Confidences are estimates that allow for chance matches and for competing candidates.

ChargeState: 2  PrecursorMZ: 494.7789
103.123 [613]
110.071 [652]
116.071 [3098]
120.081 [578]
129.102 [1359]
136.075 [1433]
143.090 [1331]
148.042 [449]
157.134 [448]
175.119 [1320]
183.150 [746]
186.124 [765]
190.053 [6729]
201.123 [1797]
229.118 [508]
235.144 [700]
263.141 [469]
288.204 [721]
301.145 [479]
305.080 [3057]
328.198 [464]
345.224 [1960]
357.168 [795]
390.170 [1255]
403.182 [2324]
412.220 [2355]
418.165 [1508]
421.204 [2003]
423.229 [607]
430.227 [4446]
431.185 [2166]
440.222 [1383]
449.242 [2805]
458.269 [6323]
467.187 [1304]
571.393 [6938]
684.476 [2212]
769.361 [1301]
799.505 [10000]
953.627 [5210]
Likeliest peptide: [+42.0106]-M[+15.9949]DILLGIR
ID confidence: high, 98%
Also possible: n/a
Mods: acetylation on the N-terminus and oxidation on M1 | Monoisotopic mass: 987.5423 Da | Mass error: +1.0 ppm | Intensity explained: 45% | Bonds covered: 6 of 7 | Neutral mass: 987.543 Da | Stretches of unproven order: none
Fragment ions: y1 175.119, b1 190.053, internal DI-CO 201.123, internal DI 229.118, y2 288.204, b2 305.080, y3-NH3 328.198, y3 345.224, a3 390.170, b3 418.165, y5 571.393, y6 684.476, y7 799.505

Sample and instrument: The peptides come from proteins digested with trypsin.